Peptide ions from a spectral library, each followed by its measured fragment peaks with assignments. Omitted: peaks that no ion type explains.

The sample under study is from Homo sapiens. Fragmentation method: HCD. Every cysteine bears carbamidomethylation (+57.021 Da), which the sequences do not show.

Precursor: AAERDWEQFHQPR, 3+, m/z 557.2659
110.072 / 35 (H immonium)
115.087 / 17 (a2)
120.081 / 37 (F immonium)
143.082 / 14 (b2)
159.091 / 9 (W immonium)
175.119 / 17 (y1)
255.145 / 6 (y2-NH3)
266.124 / 11 (int HQ)
269.148 / 46 (y4++)
272.172 / 55 (y2)
285.133 / 7 (int FH)
342.682 / 17 (y5++)
382.221 / 11 (y3-H2O)
383.205 / 8 (y3-NH3)
398.201 / 16 (y6-NH3++)
400.231 / 56 (y3)
413.193 / 9 (int QFH)
428.224 / 6 (b4)
429.693 / 12 (b7++)
466.894 / 6 (y10+++)
493.721 / 5 (b8++)
537.289 / 100 (y4)
543.252 / 31 (b5)
551.264 / 8 (parent-H2O+++)
551.592 / 35 (parent-NH3+++)
564.276 / 9 (y8++)
587.258 / 5 (int ERDW)
613.276 / 4 (y9-NH3++)
621.785 / 9 (y9++)
635.786 / 7 (b10++)
684.357 / 48 (y5)
691.317 / 5 (y10-NH3++)
699.816 / 9 (b11++)
700.322 / 10 (b11++ isotope)
729.329 / 30 (b6)
755.851 / 8 (y11-NH3++)
764.361 / 13 (y11++)
764.861 / 14 (y11++ isotope)
791.361 / 5 (y12-NH3++)
791.865 / 6 (y12-NH3++ isotope)
795.388 / 8 (y6-NH3)
799.876 / 12 (y12++)
800.375 / 14 (y12++ isotope)
812.415 / 20 (y6)
830.384 / 7 (a7)
858.374 / 53 (b7)
958.440 / 5 (a8)
986.432 / 33 (b8)
1105.503 / 10 (a9)
1133.500 / 20 (b9)
Reliability: 99%

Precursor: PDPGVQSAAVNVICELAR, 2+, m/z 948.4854
155.082 / 8 (int PG)
185.091 / 6 (a2)
214.118 / 7 (int VN)
254.149 / 13 (int PGV)
287.135 / 7 (int QSA)
367.159 / 10 (b4)
382.206 / 9 (int PGVQ)
466.229 / 30 (b5)
594.290 / 9 (b6)
648.311 / 10 (y5)
761.398 / 11 (y6)
842.445 / 100 (y16++)
974.508 / 32 (y8)
1073.567 / 15 (y9)
1144.611 / 45 (y10)
1215.652 / 17 (y11)
1302.682 / 36 (y12)
1430.745 / 43 (y13)
Reliability: 99%